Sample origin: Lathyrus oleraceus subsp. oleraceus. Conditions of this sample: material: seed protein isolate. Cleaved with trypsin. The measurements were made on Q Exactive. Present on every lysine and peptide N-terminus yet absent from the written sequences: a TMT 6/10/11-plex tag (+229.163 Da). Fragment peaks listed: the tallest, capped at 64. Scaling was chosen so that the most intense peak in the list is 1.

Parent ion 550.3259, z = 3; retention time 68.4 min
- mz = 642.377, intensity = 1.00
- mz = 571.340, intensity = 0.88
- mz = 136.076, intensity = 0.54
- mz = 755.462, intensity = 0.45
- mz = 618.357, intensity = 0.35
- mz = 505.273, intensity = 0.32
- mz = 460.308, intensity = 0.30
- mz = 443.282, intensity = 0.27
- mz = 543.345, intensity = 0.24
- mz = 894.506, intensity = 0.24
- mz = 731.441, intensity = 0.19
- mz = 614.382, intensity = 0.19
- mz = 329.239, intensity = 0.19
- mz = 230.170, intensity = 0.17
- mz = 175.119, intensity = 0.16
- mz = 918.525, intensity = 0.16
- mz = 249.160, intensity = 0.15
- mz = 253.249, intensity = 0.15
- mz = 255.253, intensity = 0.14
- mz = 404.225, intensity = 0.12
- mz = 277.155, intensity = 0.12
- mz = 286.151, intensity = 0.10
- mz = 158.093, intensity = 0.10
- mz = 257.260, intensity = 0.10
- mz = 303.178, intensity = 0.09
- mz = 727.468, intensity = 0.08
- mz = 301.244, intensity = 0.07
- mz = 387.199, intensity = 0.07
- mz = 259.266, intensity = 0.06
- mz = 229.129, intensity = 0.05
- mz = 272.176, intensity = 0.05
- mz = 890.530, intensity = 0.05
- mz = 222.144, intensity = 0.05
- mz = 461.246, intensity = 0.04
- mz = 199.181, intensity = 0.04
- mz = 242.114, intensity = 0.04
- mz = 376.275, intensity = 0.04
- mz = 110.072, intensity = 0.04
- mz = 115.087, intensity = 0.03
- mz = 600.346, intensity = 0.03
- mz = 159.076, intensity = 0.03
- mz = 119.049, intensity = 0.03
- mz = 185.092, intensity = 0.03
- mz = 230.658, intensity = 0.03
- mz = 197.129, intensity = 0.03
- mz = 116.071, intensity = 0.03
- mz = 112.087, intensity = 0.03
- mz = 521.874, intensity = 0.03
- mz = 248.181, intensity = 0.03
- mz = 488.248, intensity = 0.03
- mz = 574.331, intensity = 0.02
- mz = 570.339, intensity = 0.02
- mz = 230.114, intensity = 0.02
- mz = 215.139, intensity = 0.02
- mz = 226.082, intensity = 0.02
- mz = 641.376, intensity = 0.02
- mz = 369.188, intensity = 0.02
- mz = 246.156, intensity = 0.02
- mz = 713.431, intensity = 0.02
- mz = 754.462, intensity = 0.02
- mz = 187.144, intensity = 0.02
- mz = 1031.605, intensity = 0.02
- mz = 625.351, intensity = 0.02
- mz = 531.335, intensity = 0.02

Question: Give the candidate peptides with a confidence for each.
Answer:
#1 VNQAIYLLTTGAR [99%]

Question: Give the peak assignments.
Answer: 175.119 y1, 246.156 y2, 303.178 y3, 404.225 y4, 505.273 y5, 618.357 y6, 731.441 y7, 894.506 y8, 329.239 b1, 443.282 b2, 571.340 b3, 642.377 b4, 755.462 b5, 918.525 b6, 1031.605 b7, 158.093 y1-NH3, 229.129 y2-NH3, 286.151 y3-NH3, 387.199 y4-NH3, 488.248 y5-NH3, 600.346 y6-H2O, 713.431 y7-H2O, 625.351 b4-NH3, 301.244 a1, 543.345 a3, 614.382 a4, 727.468 a5, 890.530 a6, 159.076 TG internal, 187.144 LT-CO internal, 197.129 LT-H2O internal, 215.139 LT internal, 230.114 TGA internal, 249.160 IY-CO internal, 277.155 IY internal, 112.087 immonium R-NH3, 136.076 immonium Y, 230.170 tag ion

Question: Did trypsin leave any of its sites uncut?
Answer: None present.

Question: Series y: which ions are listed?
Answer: y1, y2, y3, y4, y5, y6, y7 and y8.